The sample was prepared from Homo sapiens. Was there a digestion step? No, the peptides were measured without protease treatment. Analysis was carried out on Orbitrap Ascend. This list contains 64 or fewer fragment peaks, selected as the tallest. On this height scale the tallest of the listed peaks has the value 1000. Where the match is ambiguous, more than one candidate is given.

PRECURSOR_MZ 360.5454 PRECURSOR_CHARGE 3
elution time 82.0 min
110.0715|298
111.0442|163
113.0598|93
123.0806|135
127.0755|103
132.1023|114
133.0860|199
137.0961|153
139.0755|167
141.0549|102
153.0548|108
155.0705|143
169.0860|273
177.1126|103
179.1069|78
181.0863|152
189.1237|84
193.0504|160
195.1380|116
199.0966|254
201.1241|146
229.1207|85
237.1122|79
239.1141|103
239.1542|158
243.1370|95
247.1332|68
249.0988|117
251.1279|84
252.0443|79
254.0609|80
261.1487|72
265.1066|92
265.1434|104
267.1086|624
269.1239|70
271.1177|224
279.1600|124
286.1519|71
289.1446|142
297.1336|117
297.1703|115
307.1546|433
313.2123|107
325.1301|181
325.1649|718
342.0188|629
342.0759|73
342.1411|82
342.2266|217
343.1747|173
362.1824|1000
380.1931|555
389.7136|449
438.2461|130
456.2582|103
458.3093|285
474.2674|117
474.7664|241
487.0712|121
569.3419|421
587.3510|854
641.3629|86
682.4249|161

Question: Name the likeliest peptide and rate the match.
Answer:
- HELLERIGL, 0.99

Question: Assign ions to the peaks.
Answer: {"132.1023": "y1", "189.1237": "y2", "458.3093": "y4", "587.3510": "y5", "267.1086": "b2", "380.1931": "b3", "389.7136": "b6 2+", "474.7664": "b8 2+", "569.3419": "y5-H2O", "682.4249": "y6-H2O", "249.0988": "b2-H2O", "362.1824": "b3-H2O", "239.1141": "a2", "286.1519": "int(ER)", "456.2582": "int(ERIG)", "110.0715": "immonium H"}